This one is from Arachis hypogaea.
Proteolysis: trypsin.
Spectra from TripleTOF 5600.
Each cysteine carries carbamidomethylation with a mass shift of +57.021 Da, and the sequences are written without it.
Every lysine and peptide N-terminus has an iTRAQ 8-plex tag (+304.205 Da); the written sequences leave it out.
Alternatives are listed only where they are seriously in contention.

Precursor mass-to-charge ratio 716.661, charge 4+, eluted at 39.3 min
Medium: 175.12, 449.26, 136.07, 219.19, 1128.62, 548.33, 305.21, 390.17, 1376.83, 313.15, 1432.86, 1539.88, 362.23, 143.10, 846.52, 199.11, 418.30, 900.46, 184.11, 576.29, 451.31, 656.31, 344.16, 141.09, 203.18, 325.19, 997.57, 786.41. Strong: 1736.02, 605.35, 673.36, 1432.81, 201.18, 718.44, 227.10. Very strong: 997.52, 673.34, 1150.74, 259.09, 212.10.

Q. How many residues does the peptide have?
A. Its length is 20 residues.

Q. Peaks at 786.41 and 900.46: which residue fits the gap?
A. Taking the difference yields 114.05, in agreement with asparagine (N), residue mass 114.04.

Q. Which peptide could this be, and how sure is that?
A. GSVGIKPEYLTIPNIPNTWR
Probability: 99%

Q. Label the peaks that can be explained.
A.
- 136.07: Y immonium
- 175.12: y1
- 184.11: internal-PN-CO
- 199.11: internal-PE-CO
- 212.10: internal-PN
- 227.10: internal-PE
- 305.21: whole tag
- 313.15: internal-PNT
- 344.16: y2-NH3
- 362.23: b1
- 390.17: internal-PEY
- 449.26: b2
- 548.33: b3
- 576.29: y4
- 605.35: b4
- 656.31: y5-NH3
- 673.34: y5
- 718.44: b5
- 786.41: y6
- 900.46: y7
- 997.52: y8
- 1150.74: b6
- 1376.83: b8
- 1539.88: b9
- 1736.02: b11-H2O

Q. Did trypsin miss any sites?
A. No missed sites.

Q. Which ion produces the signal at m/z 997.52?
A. The m/z 997.52 peak is y8, meaning the last 8 residues (PNIPNTWR), charge 1+.

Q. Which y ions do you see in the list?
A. y1, y4, y5, y6, y7 and y8.